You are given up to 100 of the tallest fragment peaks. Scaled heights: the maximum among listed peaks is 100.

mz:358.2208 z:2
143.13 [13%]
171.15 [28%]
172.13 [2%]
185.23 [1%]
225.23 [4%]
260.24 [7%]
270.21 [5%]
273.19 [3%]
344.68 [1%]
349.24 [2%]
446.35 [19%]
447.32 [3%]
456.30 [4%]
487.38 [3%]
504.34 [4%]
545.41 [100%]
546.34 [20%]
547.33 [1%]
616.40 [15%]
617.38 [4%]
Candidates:
- VAVGELK | 99%
Elemental formula: C32H58N8O10; Theoretical neutral mass: 714.4276 Da; Mass error: -0.8 ppm; Cleavages seen: 4 of 6; From protein: UDP-glucose 4-epimerase (Blon_2171, B7GN76); Protein's organism: Bifidobacterium longum; Neutral mass: 714.427 Da; Order not shown by the fragments: G4-E5, L6-K7
Fragment assignments:
260.24: y2+
446.35: y4+
545.41: y5+
273.19: y5++
616.40: y6+
171.15: b2+
270.21: b3+
456.30: b5+
143.13: a2+
447.32: y4+ 13C
546.34: y5+ 13C
617.38: y6+ 13C

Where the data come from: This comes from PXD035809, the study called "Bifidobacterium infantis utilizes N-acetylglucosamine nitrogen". The study's record names Bifidobacterium longum subsp. infantis and Bifidobacterium longum subsp. infantis ATCC 15697 = JCM 1222 = DSM 20088. Enzymatic digestion was performed using trypsin. Instrument used: Orbitrap Fusion. Expect fragment mass errors of up to 0.5 m/z.